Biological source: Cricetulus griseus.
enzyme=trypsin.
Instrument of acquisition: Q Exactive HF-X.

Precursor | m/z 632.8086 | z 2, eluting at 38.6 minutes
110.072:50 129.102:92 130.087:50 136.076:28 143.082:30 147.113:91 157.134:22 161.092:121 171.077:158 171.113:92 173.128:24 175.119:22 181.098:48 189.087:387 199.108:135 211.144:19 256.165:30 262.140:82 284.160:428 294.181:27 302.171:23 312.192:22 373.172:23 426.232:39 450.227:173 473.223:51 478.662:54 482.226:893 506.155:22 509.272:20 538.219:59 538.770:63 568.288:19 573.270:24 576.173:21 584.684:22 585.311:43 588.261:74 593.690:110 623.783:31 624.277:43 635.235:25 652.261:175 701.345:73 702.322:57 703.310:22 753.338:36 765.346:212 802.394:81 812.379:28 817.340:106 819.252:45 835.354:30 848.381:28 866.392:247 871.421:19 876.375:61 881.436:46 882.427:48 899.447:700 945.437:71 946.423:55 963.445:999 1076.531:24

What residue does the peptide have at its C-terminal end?
Lysine (K).

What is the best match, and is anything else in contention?
TSIPTINM[+15.9949]EN[+0.9840]K 99%

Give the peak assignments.
963.445: y8 | 482.226: y8++ | 899.447: y8-CH4SO | 284.160: b3-H2O | 189.087: b2 | 866.392: y7 | 765.346: y6 | 652.261: y5 | 450.227: y8-CH4SO++ | 171.077: b2-H2O | 199.108: internal PT | 161.092: a2 | 129.102: y1-H2O | 171.113: internal PT-CO | 147.113: y1 | 262.140: y2 | 802.394: y7-CH4SO | 588.261: y5-CH4SO | 701.345: y6-CH4SO | 945.437: y8-H2O | 538.770: y9++ | 538.219: y4 | 946.423: y8-NH3 | 473.223: y8-H2O++ | 130.087: y1-NH3 | 181.098: internal PT-H2O | 426.232: internal PTIN | 848.381: y7-H2O | 294.181: internal IPT-H2O | 635.235: y5-NH3 | 1076.531: y9 | 573.270: internal PTINM[+15.9949] | 302.171: b3 | 373.172: y3-H2O | 506.155: internal NM[+15.9949]EN[+0.9840] | 312.192: internal IPT | 211.144: internal IP

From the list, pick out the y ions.
y1, y2, y4, y5, y6, y7, y8 and y9.